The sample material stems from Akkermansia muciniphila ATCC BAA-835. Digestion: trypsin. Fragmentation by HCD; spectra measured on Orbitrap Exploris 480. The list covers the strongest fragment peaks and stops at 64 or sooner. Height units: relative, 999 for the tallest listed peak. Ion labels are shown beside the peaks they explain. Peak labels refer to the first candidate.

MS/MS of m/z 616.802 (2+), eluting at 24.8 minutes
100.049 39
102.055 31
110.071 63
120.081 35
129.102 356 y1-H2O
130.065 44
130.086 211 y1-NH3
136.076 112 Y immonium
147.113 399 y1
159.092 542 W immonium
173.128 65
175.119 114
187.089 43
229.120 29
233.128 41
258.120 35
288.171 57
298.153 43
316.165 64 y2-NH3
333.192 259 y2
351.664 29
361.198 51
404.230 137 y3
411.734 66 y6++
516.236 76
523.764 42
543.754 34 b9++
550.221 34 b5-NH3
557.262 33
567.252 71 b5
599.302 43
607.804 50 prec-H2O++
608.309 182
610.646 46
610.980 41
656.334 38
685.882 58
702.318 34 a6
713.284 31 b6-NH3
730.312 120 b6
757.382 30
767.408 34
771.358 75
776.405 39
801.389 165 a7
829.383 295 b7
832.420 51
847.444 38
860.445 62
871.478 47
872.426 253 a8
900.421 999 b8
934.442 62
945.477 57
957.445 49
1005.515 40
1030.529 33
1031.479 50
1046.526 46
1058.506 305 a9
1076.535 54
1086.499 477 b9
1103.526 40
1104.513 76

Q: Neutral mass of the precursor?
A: 1231.589 Da, found by subtracting 1.00728 from the m/z and multiplying the difference by 2.

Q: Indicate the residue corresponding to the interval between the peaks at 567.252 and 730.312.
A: Observed difference: 163.060. Matching residue: tyrosine (Y). Residue mass: 163.063.

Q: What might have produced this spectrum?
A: {"[Gln->pyro-Glu]-QPSDRYVAWK": "90%"}

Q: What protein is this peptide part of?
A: Tetratricopeptide TPR_2 repeat protein (Amuc_0544, B2UP12), residues 1005 to 1014.